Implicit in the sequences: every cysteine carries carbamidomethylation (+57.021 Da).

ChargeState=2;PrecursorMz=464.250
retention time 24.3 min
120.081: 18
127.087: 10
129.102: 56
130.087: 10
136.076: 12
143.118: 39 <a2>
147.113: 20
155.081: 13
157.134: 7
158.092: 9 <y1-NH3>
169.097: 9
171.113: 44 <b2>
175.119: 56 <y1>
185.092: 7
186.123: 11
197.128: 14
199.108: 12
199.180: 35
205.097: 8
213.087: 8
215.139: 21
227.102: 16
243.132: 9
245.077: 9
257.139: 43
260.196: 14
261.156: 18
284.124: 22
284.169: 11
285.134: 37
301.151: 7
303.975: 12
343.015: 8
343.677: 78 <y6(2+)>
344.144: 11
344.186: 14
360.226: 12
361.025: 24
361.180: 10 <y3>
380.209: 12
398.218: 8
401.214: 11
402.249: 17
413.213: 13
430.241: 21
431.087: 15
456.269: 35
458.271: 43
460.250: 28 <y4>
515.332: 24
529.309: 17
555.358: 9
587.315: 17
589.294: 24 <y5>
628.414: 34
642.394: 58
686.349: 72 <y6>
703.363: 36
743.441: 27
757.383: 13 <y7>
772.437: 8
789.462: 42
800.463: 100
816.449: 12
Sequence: GLAPEVADR (99%)
Theoretical neutral mass: 926.4821 Da
Measured neutral mass: 926.485 Da
Probable co-eluting peptide: KGDLLLNR [z=2] - b2 186.12, b3 301.15, y4 515.33, y5 628.41, y6 743.44, y7 800.46

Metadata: Sample origin: Homo sapiens. Sample details: strain: RD cell line; EV-A71 strain H; material: cells; medium: DMEM with 2% FBS; treatment: EV-A71 infection + vehicle (PBS); dose: MOI 0.01; time: 24 h. Peptides were produced with trypsin as the protease. Instrument used: Q Exactive HF. Fragmentation used: HCD.